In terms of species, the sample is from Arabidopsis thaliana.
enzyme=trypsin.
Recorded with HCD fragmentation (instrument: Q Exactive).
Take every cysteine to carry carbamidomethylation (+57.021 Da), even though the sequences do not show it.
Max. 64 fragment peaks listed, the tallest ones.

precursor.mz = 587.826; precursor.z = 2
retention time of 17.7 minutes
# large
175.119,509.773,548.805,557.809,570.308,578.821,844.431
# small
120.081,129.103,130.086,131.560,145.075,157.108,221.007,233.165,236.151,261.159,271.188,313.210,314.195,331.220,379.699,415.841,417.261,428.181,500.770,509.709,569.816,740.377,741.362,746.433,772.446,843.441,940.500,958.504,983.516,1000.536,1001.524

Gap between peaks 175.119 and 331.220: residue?
Peak-to-peak difference 156.101; matches arginine (R), residue mass 156.101.

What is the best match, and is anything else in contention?
FIRPQSDRR (confidence 90%)

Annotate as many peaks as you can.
[(175.119, "y1"), (331.220, "y2"), (379.699, "y6(2+)"), (261.159, "b2"), (417.261, "b3"), (844.431, "b7"), (1000.536, "b8"), (500.770, "b8(2+)"), (157.108, "y1-H2O"), (313.210, "y2-H2O"), (314.195, "y2-NH3"), (740.377, "y6-H2O"), (741.362, "y6-NH3"), (233.165, "a2"), (578.821, "precursor-H2O(2+)"), (120.081, "immonium F")]

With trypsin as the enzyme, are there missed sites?
1; cleavage was missed after R8.